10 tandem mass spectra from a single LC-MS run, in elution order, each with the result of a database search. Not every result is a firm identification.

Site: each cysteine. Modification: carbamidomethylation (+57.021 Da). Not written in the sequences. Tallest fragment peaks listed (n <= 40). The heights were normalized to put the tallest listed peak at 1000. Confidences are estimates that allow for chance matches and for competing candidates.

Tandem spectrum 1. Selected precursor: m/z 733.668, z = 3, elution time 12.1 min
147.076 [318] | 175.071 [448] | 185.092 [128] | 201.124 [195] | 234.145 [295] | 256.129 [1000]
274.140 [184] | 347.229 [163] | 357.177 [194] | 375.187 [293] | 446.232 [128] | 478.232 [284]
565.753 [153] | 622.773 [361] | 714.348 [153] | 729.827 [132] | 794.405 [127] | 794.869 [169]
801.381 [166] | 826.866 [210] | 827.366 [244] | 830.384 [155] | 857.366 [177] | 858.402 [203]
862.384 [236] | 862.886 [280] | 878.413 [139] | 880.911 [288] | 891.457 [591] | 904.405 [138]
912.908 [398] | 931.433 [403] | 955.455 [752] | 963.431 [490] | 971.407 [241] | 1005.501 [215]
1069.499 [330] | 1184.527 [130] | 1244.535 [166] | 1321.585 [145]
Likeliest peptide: SSVTTAGHHHN[Deamidated]NPGSGYM[Oxidation]LSK 0.95
Peak identities:
mz,ion
147.08,a2+
175.07,b2+
201.12,internal-VT
234.15,y2+
256.13,b3-H2O+
274.14,b3+
347.23,y3+
357.18,b4-H2O+
375.19,b4+
446.23,y9-CH4SO++
478.23,y9++
565.75,b11++
622.77,b12++
714.35,y6+
729.83,y13++
794.41,y8-CH4SO+
794.87,y15-CH4SO++
801.38,y7+
826.87,y15++
827.37,y15++ iso1
830.38,y16-CH4SO++
858.40,y8+
862.38,y16++
862.89,y16++ iso1
878.41,b9+
880.91,y17-CH4SO++
891.46,y9-CH4SO+
912.91,y17++
931.43,y18-CH4SO++
955.46,y9+
963.43,y18++
1005.50,y10-CH4SO+
1069.50,y10+
1184.53,y11+
1244.54,b12+
1321.59,y12+

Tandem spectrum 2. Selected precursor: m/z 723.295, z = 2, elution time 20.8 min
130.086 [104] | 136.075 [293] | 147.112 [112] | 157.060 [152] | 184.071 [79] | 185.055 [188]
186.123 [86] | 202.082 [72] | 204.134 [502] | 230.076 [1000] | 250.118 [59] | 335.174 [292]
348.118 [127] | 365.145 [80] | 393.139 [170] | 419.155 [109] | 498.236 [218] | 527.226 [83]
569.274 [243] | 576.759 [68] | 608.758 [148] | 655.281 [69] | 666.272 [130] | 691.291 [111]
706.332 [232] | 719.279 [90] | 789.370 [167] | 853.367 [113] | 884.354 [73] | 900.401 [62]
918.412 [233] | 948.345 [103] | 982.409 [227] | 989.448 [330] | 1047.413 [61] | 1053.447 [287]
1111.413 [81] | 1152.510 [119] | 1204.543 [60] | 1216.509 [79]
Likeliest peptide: NN[Deamidated]YAEM[Oxidation]HAYMGK 0.80; N[Deamidated]NYAEM[Oxidation]HAYMGK 0.15
Peak identities, assuming the first:
mz,ion
130.09,y1-NH3+
136.08,immonium Y
147.11,y1+
186.12,y2-H2O+
202.08,a2+
204.13,y2+
230.08,b2+
335.17,y3+
348.12,internal-AEM[Oxidation]
365.15,a3+
393.14,b3+
498.24,y4+
527.23,y9++
569.27,y5+
576.76,y10-CH4SO++
608.76,y10++
666.27,y11++
691.29,precursor-CH4SO++
706.33,y6+
789.37,y7-CH4SO+
853.37,y7+
884.35,b8-CH4SO+
918.41,y8-CH4SO+
948.35,b8+
982.41,y8+
989.45,y9-CH4SO+
1047.41,b9-CH4SO+
1053.45,y9+
1111.41,b9+
1152.51,y10-CH4SO+
1216.51,y10+

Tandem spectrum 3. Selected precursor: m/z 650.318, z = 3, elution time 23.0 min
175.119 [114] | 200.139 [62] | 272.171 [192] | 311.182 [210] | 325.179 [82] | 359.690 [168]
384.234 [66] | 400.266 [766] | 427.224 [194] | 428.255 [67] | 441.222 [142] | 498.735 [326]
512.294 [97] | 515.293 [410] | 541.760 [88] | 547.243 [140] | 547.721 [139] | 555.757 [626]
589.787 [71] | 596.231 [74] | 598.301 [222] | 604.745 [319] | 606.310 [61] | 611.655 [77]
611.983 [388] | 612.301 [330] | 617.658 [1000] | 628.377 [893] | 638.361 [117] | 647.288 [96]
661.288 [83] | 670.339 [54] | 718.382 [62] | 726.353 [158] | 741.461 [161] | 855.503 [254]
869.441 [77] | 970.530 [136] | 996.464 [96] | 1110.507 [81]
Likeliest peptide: INRQHS[Phospho]YDNILDKPR 0.99
Peak identities:
mz,ion
175.12,y1+
200.14,a2+
272.17,y2+
325.18,b5++
359.69,b6-H3PO4++
384.23,b3+
400.27,y3+
428.26,y7++
441.22,b7-H3PO4++
498.74,b8-H3PO4++
512.29,b4+
515.29,y4+
547.72,b8++
555.76,b9-H3PO4++
596.23,b9-NH3++
604.75,b9++
612.30,b10-H3PO4++
617.66,precursor-H3PO4+++
628.38,y5+
661.29,b10++
670.34,y11-H3PO4++
726.35,b12-H3PO4++
741.46,y6+
855.50,y7+
869.44,y14-H3PO4++
970.53,y8+
996.46,b8-H3PO4+
1110.51,b9-H3PO4+

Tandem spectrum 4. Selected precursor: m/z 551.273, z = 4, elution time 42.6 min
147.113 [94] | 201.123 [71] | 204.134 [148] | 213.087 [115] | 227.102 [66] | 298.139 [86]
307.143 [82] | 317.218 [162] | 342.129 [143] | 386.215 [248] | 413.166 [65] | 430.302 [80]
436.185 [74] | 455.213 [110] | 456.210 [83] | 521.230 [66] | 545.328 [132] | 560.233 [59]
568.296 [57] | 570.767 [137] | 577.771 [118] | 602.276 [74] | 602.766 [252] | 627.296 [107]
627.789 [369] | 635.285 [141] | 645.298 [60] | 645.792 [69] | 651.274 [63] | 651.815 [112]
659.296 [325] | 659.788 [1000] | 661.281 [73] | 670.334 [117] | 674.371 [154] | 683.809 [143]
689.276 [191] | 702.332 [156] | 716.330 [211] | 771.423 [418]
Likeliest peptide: LM[Oxidation]EREEREN[Deamidated]NLPEDILGK 0.55; LM[Oxidation]EREERENN[Deamidated]LPEDILGK 0.35
Peak identities, assuming the first:
mz,ion
147.11,y1+
204.13,y2+
227.10,internal-PE
317.22,y3+
342.13,internal-PED
386.22,y7++
430.30,y4+
455.21,internal-LPED
545.33,y5+
568.30,internal-PEDIL
602.77,b9++
651.27,b10-NH3++
659.79,b10++
674.37,y6+
716.33,b11++
771.42,y7+

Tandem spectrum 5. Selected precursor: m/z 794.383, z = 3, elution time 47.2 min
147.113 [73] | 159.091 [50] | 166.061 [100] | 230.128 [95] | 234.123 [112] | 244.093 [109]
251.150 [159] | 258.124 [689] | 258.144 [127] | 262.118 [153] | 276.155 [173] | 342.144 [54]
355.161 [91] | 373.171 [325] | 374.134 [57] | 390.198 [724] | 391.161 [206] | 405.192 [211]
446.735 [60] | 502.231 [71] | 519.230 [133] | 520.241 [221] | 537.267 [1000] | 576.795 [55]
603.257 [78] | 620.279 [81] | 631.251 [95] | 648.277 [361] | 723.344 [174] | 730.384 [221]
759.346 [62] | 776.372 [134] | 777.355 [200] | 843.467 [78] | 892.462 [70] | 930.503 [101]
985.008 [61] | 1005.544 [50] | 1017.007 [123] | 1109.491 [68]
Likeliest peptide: IHDLREQLM[Oxidation]NSSLGS[Phospho]GTASLR 0.40; IHDLREQLM[Oxidation]NSSLGSGTAS[Phospho]LR 0.30; IHDLREQLM[Oxidation]NSSLGSGT[Phospho]ASLR 0.15
Peak identities, assuming the first:
mz,ion
251.15,b2+
446.74,b7++
576.80,b9++
730.38,y8-H3PO4+
843.47,y9-H3PO4+
892.46,b7+
930.50,y10-H3PO4+
1005.54,b8+
1017.01,y19-H3PO4++

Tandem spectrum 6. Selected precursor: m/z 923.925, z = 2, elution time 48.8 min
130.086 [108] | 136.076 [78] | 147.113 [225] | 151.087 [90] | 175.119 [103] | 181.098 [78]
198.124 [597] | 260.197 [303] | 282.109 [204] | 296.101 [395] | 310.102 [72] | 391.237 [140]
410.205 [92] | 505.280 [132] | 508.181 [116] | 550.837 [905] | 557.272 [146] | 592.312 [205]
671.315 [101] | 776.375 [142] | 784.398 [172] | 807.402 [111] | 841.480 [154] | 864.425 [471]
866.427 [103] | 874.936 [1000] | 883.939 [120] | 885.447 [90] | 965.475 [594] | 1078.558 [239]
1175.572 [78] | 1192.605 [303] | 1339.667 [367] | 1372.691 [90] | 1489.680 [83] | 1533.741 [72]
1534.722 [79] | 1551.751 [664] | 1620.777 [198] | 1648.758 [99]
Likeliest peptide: KS[Phospho]PDFNLTGSQSNMLK 0.85
Peak identities:
mz,ion
130.09,y1-NH3+
147.11,y1+
198.12,b2-H3PO4+
260.20,y2+
296.10,b2+
391.24,y3+
410.21,b4-H3PO4+
505.28,y4+
508.18,b4+
557.27,b5-H3PO4+
592.31,y5+
671.32,b6-H3PO4+
776.38,y14++
784.40,b7-H3PO4+
807.40,y7+
864.43,y8+
874.94,precursor-H3PO4++
885.45,b8-H3PO4+
965.48,y9+
1078.56,y10+
1175.57,y11-NH3+
1192.61,y11+
1339.67,y12+
1489.68,b14-H3PO4+
1533.74,y14-H2O+
1534.72,y14-NH3+
1551.75,y14+
1620.78,y15-H3PO4+

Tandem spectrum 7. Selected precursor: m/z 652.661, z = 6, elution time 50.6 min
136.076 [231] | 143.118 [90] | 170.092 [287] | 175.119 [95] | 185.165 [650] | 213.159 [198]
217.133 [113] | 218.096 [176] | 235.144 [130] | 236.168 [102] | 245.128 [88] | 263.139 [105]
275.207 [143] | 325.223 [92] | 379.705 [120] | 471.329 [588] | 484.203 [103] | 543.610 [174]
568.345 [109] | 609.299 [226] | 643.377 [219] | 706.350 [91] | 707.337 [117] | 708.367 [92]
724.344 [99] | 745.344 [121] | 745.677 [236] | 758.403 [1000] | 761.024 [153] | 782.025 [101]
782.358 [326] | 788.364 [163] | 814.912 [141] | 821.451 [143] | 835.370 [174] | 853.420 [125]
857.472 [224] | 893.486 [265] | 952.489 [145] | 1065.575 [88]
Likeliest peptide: IVTIHQEPFVYVKPTM[Oxidation]SDGTCKEEFTVN[Deamidated]GDPVKK 0.55
Peak identities:
mz,ion
136.08,immonium Y
185.17,a2+
213.16,b2+
217.13,internal-PF-CO
235.14,internal-VY-CO
236.17,y4++
245.13,internal-PF
263.14,internal-VY
275.21,y2+
325.22,internal-VKP
379.71,y7++
471.33,y4+
568.35,y5-H2O+
643.38,y6+
758.40,y7+
821.45,b7+
857.47,y8+
1065.58,b9+

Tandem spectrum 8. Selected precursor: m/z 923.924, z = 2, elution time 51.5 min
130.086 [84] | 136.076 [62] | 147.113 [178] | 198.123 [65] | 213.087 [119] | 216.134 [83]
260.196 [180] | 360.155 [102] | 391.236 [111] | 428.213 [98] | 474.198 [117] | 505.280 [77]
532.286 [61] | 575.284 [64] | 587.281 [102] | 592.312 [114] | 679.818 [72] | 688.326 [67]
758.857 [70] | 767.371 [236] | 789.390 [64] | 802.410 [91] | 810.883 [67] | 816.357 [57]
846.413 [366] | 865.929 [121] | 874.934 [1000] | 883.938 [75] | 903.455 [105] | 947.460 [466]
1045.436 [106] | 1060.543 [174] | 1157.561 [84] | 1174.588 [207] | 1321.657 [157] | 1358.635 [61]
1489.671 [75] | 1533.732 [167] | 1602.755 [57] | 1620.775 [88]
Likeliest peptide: KSPDFNLTGS[Phospho]QSNMLK 0.95
Peak identities:
mz,ion
130.09,y1-NH3+
147.11,y1+
198.12,b2-H2O+
213.09,internal-PD
216.13,b2+
260.20,y2+
360.16,internal-PDF
391.24,y3+
428.21,b4+
474.20,internal-PDFN
505.28,y4+
575.28,b5+
587.28,internal-PDFNL
592.31,y5+
679.82,b13-H3PO4++
688.33,internal-PDFNLT
767.37,y14-H3PO4++
789.39,y7-H3PO4+
802.41,b7+
810.88,y15-H3PO4++
816.36,y14++
846.41,y8-H3PO4+
874.93,precursor-H3PO4++
903.46,b8+
947.46,y9-H3PO4+
1045.44,y9+
1060.54,y10-H3PO4+
1157.56,b11-H3PO4+
1174.59,y11-H3PO4+
1321.66,y12-H3PO4+
1358.64,b13-H3PO4+
1489.67,b14-H3PO4+
1533.73,y14-H3PO4+
1602.76,b15-H3PO4+
1620.78,y15-H3PO4+

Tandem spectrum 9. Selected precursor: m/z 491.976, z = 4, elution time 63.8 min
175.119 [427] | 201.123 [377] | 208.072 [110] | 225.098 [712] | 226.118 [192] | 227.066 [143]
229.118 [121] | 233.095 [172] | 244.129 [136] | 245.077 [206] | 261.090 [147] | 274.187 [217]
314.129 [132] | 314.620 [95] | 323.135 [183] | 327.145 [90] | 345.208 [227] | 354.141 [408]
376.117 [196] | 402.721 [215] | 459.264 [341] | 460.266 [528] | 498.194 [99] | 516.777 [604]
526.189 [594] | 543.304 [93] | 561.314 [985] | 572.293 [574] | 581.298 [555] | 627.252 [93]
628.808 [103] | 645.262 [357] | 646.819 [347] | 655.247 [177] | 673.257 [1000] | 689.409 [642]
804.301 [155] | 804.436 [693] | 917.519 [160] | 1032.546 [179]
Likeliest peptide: SHEN[Deamidated]GFMEDLDKTWVR 0.95
Peak identities:
mz,ion
175.12,y1+
201.12,internal-DL-CO
225.10,b2+
227.07,internal-EN[Deamidated]-H2O
229.12,internal-DL
233.10,internal-ME-CO
244.13,internal-DK
245.08,internal-EN[Deamidated]
261.09,internal-ME
274.19,y2+
345.21,y5++
354.14,b3+
376.12,internal-MED
402.72,y6++
459.26,y7++
460.27,y3+
498.19,a5+
516.78,y8++
526.19,b5+
543.30,y4-H2O+
561.31,y4+
572.29,y9-H2O++
581.30,y9++
645.26,a6+
646.82,y10++
655.25,b6-H2O+
673.26,b6+
689.41,y5+
804.30,b7+
804.44,y6+
917.52,y7+
1032.55,y8+

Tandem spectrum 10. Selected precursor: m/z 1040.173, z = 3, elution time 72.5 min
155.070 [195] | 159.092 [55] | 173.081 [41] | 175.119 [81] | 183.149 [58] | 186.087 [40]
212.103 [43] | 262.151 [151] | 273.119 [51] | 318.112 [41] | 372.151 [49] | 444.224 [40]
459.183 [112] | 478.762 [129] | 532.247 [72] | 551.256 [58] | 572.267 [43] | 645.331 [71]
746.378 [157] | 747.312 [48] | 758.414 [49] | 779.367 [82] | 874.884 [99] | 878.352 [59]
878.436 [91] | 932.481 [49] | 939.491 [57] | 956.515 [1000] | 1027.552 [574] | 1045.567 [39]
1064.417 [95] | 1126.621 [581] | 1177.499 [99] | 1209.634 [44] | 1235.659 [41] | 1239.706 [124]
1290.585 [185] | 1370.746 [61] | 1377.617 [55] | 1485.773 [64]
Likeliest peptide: KEWN[Deamidated]GMMGELLSGQADMIVAPLTINNER 0.95
Peak identities:
mz,ion
159.09,immonium W
175.12,y1+
186.09,internal-GQ
273.12,internal-SGQ
318.11,internal-MGE
372.15,internal-GQAD
444.22,b3+
459.18,b8-H2O++
478.76,y8++
532.25,y4+
645.33,y5+
746.38,y6+
747.31,b6+
874.88,b16++
878.35,b7+
939.49,y8-NH3+
956.52,y8+
1027.55,y9+
1064.42,b9+
1126.62,y10+
1177.50,b10+
1239.71,y11+
1290.59,b11+
1370.75,y12+
1377.62,b12+
1485.77,y13+

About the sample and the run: Organism of origin: Mus musculus. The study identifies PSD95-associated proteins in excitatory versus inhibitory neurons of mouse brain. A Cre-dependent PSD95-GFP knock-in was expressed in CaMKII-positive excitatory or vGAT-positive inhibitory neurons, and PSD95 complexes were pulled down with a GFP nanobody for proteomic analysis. Experimental condition: genotype: PSD95-GFP knock-in, Cre in CaMKII excitatory neurons; neuron type: excitatory; extract: GFP nanobody pull-down of PSD95 complexes. Digestion enzyme: trypsin. Measured on LTQ (HCD).